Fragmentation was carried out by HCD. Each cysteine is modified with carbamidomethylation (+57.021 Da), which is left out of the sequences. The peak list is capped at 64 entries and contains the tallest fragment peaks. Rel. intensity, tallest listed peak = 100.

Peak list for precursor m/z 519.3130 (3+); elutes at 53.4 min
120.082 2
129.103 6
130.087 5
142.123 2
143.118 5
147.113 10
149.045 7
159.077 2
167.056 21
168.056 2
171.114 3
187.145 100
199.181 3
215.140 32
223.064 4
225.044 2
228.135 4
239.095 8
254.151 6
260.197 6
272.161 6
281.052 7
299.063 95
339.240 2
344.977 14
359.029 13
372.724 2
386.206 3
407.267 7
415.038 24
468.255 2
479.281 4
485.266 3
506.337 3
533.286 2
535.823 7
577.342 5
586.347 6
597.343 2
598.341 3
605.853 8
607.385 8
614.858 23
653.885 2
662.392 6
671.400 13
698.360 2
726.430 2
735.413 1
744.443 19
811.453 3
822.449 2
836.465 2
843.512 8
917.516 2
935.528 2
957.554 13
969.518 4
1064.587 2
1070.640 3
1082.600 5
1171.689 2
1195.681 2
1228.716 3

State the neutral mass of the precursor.
First m/z − 1.00728, then × 3: 1554.917 Da.

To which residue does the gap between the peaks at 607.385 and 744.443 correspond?
The interval measures 137.058 and matches histidine (H), residue mass 137.059.

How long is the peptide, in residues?
It has 14 residues.

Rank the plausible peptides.
TLIGTLNVHTVFLK
Confidence: 99%

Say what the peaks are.
147.113 → y1
260.197 → y2
407.267 → y3
506.337 → y4
607.385 → y5
744.443 → y6
372.724 → y6(2+)
843.512 → y7
957.554 → y8
479.281 → y8(2+)
1070.640 → y9
535.823 → y9(2+)
1171.689 → y10
586.347 → y10(2+)
1228.716 → y11
614.858 → y11(2+)
671.400 → y12(2+)
215.140 → b2
129.103 → y1-H2O
130.087 → y1-NH3
726.430 → y6-H2O
577.342 → y10-H2O(2+)
605.853 → y11-H2O(2+)
662.392 → y12-H2O(2+)
187.145 → a2
143.118 → internal IG-CO
159.077 → internal GT
171.114 → internal IG
228.135 → internal LN
254.151 → internal IGT-H2O
272.161 → internal IGT
386.206 → internal GTLN
120.082 → F immonium

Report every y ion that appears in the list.
y1, y2, y3, y4, y5, y6, y7, y8, y9, y10, y11 and y12.

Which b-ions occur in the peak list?
b2.

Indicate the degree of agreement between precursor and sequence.
Error in ppm: +2.4 (calculated m/z 519.3117).

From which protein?
Protein cordon-bleu (COBL, O75128), residues 122 to 135.